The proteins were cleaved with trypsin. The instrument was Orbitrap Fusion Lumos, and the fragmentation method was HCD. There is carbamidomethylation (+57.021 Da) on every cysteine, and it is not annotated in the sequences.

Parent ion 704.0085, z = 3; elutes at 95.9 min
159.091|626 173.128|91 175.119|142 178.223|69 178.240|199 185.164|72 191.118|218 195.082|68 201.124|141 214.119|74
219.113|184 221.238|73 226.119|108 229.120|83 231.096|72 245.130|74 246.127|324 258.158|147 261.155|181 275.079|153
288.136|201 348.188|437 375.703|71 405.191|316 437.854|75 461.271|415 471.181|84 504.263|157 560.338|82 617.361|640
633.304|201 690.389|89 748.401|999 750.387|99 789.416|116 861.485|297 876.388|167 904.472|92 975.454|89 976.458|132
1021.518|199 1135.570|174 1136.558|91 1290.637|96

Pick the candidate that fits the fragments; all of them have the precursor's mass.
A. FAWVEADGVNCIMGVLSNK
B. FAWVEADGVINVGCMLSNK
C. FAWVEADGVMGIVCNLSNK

FAWVEADGVNCIMGVLSNK (A). For the b and y ions, the match counts are 15 for A, 10 for B and 10 for C.

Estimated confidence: 99%
Fragment assignments: 261.155: y2 +NK | 348.188: y3 +S | 461.271: y4 +L | 560.338: y5 +V | 617.361: y6 +G | 748.401: y7 +M | 861.485: y8 +I | 1021.518: y9 +C | 1135.570: y10 +N | 219.113: b2 +FA | 405.191: b3 +W | 504.263: b4 +V | 633.304: b5 +E | 876.388: b8 +ADG | 975.454: b9 +V | 191.118: a2 | 173.128: internal LS-CO | 201.124: internal LS | 214.119: internal VN | 229.120: internal VE | 245.130: internal IM | 275.079: internal NC | 288.136: internal MGV | 159.091: Imm-W